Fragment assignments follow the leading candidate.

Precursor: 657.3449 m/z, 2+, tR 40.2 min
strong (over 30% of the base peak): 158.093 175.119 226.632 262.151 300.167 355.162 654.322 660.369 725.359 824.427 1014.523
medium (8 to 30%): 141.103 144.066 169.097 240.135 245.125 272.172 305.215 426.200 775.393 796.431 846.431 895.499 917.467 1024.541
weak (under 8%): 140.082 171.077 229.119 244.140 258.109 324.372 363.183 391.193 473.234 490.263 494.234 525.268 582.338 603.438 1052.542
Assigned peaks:
- 175.119: y_1
- 262.151: y_2
- 391.193: y_3
- 490.263: y_4
- 660.369: y_6
- 775.393: y_7
- 846.431: y_8
- 917.467: y_9
- 1014.523: y_10
- 144.066: b_1
- 300.167: b_2
- 654.322: b_6
- 725.359: b_7
- 363.183: b_7(2+)
- 824.427: b_8
- 1052.542: b_10
- 158.093: y_1-NH3
- 244.140: y_2-H2O
- 245.125: y_2-NH3
- 473.234: y_4-NH3
- 272.172: a_2
- 796.431: a_8
- 1024.541: a_10
- 141.103: int(PA-CO)
- 169.097: int(PA)
- 229.119: int(VE)
- 240.135: int(PAA)
- 258.109: int(AAD)
- 355.162: int(PAAD)
- 426.200: int(PAADA)
- 525.268: int(PAADAV)
Call: [Acetyl]-TRPAADAVVESR
P(correct): 0.99
Alternative assignments: none
Modified residues: acetylation on the N-terminus
Calculated mass: 1312.6735 Da
Precursor error: +1.3 ppm
Cleavages seen: 11 of 11
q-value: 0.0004
Protein's organism: Rattus norvegicus
Observed mass: 1312.675 Da
Residues whose order the peaks leave open: none

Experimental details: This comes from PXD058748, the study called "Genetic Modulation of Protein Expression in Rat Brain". The sample was obtained from Rattus norvegicus. Recorded for this sample: material: whole brain. Peptides were generated by digestion with trypsin. Acquisition details: instrument Orbitrap Fusion, fragmentation HCD.